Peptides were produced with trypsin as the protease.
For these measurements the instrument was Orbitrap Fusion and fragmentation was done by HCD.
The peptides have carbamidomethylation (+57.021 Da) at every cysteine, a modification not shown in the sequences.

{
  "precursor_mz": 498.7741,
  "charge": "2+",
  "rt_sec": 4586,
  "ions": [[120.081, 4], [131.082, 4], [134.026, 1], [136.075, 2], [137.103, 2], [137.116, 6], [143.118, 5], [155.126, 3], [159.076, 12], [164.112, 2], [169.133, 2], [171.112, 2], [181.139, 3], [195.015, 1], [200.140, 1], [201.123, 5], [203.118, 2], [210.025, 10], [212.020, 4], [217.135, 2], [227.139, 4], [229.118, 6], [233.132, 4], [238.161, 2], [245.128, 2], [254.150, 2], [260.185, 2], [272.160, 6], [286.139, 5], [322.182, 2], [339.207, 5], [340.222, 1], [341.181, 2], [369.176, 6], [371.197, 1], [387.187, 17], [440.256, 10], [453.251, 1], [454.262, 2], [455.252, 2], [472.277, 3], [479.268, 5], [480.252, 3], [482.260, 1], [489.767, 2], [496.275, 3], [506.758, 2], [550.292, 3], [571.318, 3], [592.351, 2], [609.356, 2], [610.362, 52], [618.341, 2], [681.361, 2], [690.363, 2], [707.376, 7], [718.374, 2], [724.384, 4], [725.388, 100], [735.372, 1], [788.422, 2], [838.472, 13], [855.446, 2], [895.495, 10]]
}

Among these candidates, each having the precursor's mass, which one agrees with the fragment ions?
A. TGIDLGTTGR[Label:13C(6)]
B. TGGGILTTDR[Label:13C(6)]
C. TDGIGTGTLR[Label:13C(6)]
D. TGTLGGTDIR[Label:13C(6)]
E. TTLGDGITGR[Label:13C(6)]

It's A: TGIDLGTTGR[Label:13C(6)]. Matching b and y ions: 11 for A, 4 for B, 4 for C, 4 for D and 6 for E.

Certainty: 99%
Fragment assignments:
mz,ion
131.082,a2
143.118,internal GI-CO
159.076,b2
164.112,y1-NH3
171.112,internal GI
181.139,y1
201.123,internal ID-CO
229.118,internal ID
238.161,y2
254.150,b3-H2O
272.160,b3
286.139,internal GID
322.182,y3-NH3
339.207,y3
369.176,b4-H2O
387.187,b4
440.256,y4
479.268,y5-H2O
480.252,y5-NH3
482.260,b5-H2O
489.767,p-H2O++
592.351,y6-H2O
610.362,y6
707.376,y7-H2O
725.388,y7
838.472,y8
895.495,y9